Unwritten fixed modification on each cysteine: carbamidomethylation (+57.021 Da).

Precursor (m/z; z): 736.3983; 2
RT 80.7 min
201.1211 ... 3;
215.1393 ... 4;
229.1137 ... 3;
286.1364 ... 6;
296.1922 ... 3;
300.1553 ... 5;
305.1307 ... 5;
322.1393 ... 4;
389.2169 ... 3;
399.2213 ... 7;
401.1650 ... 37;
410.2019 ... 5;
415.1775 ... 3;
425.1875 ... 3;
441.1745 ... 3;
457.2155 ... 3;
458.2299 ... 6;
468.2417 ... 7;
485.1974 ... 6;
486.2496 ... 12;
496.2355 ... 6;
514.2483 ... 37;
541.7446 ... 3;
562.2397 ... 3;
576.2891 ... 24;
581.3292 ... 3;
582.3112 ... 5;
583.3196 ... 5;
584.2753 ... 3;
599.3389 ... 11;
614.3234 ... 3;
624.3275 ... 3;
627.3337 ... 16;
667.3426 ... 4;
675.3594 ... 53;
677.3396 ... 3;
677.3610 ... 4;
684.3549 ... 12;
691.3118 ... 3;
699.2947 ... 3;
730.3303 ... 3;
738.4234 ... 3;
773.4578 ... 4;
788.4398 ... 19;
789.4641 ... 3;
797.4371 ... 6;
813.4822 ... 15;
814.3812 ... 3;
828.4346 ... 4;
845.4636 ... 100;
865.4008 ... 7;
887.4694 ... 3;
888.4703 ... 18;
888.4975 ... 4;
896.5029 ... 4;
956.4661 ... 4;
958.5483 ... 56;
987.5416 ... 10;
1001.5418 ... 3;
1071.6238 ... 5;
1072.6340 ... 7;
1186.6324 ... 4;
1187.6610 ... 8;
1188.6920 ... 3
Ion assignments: y4 at 576.2891, y5 +V at 675.3594, y6 +I at 788.4398, y7 +G at 845.4636, y8 +L at 958.5483, y9 +I at 1071.6238, b3 +GEV at 286.1364, b4 +D at 401.1650, b5 +I at 514.2483, b6 +L at 627.3337, b7 +G at 684.3549, b8 +I at 797.4371, b9 +V at 896.5029, y7-NH3 at 828.4346, b5-H2O at 496.2355, a6 at 599.3389, internal DILG at 399.2213
Candidate: GEVDILGIVCQLR
Probability: 99%
Next best: none in contention
Error: -3.0 ppm
Intensity explained: 64%
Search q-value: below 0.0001
Protein's organism: Homo sapiens
Stretches of unproven order: G1-V3, C10-R13

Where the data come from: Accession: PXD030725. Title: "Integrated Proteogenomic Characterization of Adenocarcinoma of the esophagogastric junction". This sample is of Homo sapiens origin. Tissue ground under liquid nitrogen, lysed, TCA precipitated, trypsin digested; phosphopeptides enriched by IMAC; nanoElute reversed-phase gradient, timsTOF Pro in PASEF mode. Sample details: material: esophagogastric junction tissue. Enzymatic digestion was performed using trypsin.